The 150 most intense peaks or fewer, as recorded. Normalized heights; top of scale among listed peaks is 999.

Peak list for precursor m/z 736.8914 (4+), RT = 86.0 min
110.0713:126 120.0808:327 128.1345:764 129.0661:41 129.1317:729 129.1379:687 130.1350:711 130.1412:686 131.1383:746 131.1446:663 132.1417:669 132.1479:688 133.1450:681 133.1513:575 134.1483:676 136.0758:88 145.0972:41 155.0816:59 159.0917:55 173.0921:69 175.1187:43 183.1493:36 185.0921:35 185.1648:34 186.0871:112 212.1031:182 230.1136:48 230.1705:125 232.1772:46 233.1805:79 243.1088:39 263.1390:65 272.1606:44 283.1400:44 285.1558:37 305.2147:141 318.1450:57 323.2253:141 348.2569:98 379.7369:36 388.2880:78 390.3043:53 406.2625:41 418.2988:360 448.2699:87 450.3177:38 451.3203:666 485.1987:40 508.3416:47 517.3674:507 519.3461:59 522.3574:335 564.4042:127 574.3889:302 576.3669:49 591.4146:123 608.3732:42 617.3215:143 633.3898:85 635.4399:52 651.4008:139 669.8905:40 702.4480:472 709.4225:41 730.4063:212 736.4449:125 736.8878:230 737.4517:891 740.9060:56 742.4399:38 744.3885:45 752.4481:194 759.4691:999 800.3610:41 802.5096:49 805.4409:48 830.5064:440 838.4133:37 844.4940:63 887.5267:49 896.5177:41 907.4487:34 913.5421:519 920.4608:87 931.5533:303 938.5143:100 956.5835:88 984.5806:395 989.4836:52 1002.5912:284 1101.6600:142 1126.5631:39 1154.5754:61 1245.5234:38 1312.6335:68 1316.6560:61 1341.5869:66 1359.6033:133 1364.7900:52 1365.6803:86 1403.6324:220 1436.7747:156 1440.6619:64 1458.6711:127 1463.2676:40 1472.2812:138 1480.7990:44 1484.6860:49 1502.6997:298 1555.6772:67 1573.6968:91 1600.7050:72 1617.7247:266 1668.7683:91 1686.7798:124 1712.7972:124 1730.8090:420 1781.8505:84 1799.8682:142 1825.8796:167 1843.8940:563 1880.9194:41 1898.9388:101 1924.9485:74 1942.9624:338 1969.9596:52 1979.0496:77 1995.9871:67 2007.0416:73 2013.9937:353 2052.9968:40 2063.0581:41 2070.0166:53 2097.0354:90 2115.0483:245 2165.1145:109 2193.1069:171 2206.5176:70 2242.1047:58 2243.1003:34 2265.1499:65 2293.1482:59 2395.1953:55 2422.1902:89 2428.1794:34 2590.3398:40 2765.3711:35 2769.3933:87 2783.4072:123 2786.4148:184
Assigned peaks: 451.32 [y1+ +K[TMTpro]], 522.36 [y2+ +A], 651.40 [y3+ +E], 752.45 [y4+ +T], 938.51 [y6+ +GE], 1365.68 [y10+], 1617.72 [y12+ +D[Cation:Ca]V], 1730.81 [y13+ +L], 1843.89 [y14+ +L], 1942.96 [y15+ +V], 2013.99 [y16+ +A], 2115.05 [y17+ +T], 2428.18 [y21+], 418.30 [b1+ +[TMTpro]-L], 517.37 [b2+ +V], 574.39 [b3+ +G], 702.45 [b4+ +Q], 759.47 [b5+ +G], 830.51 [b6+ +A], 931.55 [b7+ +T], 1002.59 [b8+ +A], 1101.66 [b9+ +V], 1480.80 [b12+ +LLD[Cation:Ca]], 2007.04 [b17+], 2193.11 [b19+ +GE], 633.39 [y3-H2O+], 1600.71 [y12-NH3+], 800.36 [y12-H2O++], 1712.80 [y13-H2O+], 1825.88 [y14-H2O+], 1924.95 [y15-H2O+], 1995.99 [y16-H2O+], 2097.04 [y17-H2O+], 742.44 [b5-NH3+], 913.54 [b7-H2O+], 984.58 [b8-H2O+], 390.30 [a1+], 802.51 [a6+], 1979.05 [a17+], 2165.11 [a19+], 736.89 [prec++++], 129.07 [int GA], 145.10 [int AT-CO], 155.08 [int AT-H2O], 173.09 [int AT], 186.09 [int GQ], 212.10 [int PN], 230.11 [int GAT], 243.11 [int GQG], 272.16 [int TAV], 285.16 [int VGQ], 485.20 [int PNSEG], 305.21 [tag ion], 128.13 [tag reporter], 129.13 [tag reporter], 129.14 [tag reporter], 130.14 [tag reporter], 130.14 [tag reporter], 131.14 [tag reporter], 131.14 [tag reporter], 132.14 [tag reporter], 132.15 [tag reporter], 133.15 [tag reporter], 133.15 [tag reporter], 134.15 [tag reporter]
Likeliest peptide: [TMTpro]-LVGQGATAVLLDVPNSEGETEAK[TMTpro] and a calcium ion in place of two protons (+37.947 Da), position not fixed by the fragments
Estimated confidence: 90%
Protein match: 3-hydroxyacyl-CoA dehydrogenase type-2 (Hsd17b10, O70351) | Position in protein: 30-52 | Organism: Rattus norvegicus

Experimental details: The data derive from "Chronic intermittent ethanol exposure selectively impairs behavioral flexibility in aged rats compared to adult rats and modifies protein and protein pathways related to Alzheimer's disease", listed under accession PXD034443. The biological material was derived from Rattus norvegicus. Sample conditions: material: hippocampus; time: aged (70 weeks old at start); tmt mix: ethanol gavage and water gavage rats; fraction: 1. Protease used: trypsin. The spectra were recorded on Q Exactive HF.